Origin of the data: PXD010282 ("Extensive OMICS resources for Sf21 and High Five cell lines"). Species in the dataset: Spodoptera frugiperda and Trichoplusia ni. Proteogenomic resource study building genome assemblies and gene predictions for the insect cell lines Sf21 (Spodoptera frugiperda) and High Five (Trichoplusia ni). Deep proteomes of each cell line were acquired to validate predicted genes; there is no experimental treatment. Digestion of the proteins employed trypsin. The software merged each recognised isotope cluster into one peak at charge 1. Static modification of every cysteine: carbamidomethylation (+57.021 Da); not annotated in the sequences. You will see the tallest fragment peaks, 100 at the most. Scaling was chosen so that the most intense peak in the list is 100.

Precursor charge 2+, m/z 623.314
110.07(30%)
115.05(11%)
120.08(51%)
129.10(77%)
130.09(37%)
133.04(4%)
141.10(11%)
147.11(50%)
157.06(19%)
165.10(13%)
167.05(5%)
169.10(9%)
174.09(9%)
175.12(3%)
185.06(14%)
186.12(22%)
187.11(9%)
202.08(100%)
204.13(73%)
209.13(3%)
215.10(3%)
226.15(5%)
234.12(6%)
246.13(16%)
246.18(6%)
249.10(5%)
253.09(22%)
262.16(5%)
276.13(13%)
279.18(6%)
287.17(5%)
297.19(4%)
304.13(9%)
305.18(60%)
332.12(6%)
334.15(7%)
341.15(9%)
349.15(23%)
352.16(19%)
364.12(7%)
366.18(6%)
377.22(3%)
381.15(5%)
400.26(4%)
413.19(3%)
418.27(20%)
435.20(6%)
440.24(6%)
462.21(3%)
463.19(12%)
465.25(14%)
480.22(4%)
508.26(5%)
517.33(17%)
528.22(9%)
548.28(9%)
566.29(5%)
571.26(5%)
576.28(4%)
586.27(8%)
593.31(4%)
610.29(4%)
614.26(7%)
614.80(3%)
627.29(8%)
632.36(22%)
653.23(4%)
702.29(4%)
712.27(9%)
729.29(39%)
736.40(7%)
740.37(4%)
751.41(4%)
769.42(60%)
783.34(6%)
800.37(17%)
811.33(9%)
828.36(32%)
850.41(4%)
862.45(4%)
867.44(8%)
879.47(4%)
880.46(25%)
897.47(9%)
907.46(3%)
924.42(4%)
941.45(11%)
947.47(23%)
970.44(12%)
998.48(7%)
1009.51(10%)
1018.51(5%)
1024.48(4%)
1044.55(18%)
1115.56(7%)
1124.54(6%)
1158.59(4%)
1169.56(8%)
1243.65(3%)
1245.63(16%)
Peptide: SNFQHDVLTGK (confidence 0.99)
Modified residues: none
Calculated mass: 1244.6149 Da
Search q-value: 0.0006
Taxon: Spodoptera frugiperda
Residues the ladder does not order: none
Assignments: y1 (147.11); y2 (204.13); y3 (305.18); y4 (418.27); y5 (517.33); y6 (632.36); y7 (769.42); y8 (897.47); y9 (1044.55); y10 (1158.59); b2 (202.08); b3 (349.15); b6 (729.29); b7 (828.36); b8 (941.45); y1-H2O (129.10); y1-NH3 (130.09); y2-H2O (186.12); y2-NH3 (187.11); y3-H2O (287.17); y4-H2O (400.26); y7-H2O (751.41); y8-H2O (879.47); y8-NH3 (880.46); y8-H2O²⁺ (440.24); b2-NH3 (185.06); b3-NH3 (332.12); b6-NH3 (712.27); b7-NH3 (811.33); b8-NH3 (924.42); b9-H2O (1024.48); a2 (174.09); a7 (800.37); p-NH3²⁺ (614.80); p (1245.63); int(DV) (215.10); int(HD) (253.09); int(FQ) (276.13); int(HDV) (352.16); int(QHD) (381.15); int(FQH) (413.19); int(HDVL) (465.25); int(QHDV) (480.22); int(FQHD) (528.22); H immonium (110.07); F immonium (120.08)